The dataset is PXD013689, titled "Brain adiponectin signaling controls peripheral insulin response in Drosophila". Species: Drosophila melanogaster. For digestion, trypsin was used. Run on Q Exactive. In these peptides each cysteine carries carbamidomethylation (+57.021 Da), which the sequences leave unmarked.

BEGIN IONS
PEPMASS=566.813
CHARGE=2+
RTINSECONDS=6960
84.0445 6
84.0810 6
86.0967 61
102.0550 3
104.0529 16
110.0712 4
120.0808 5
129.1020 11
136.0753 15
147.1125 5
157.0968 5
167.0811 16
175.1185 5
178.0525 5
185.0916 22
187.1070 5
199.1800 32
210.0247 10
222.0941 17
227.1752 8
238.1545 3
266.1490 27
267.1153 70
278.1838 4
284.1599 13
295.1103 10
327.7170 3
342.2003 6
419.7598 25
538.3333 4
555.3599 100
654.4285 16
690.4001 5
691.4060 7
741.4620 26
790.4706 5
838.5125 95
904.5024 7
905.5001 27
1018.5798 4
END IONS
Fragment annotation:
y1 +R 175.1185
y5 555.3599
y5^2 278.1838
y6 +V 654.4285
y6^2 327.7170
y7 +S 741.4620
y8 +P 838.5125
y8^2 419.7598
b2 +MY 295.1103
y5-NH3 538.3333
a2 267.1153
int. PS-CO 157.0968
int. PS-H2O 167.0811
int. PS 185.0916
int. SV 187.1070
int. LL-CO 199.1800
int. LL 227.1752
int. PSV-H2O 266.1490
int. PSV 284.1599
immonium L/I 86.0967
immonium M 104.0529
immonium Y 136.0753
Putative peptide: MYPSVPLLGR, 0.99
PTMs: none; Theoretical neutral mass: 1131.6111 Da; Bond coverage: 5 of 9; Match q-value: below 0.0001; Protein's organism: Drosophila melanogaster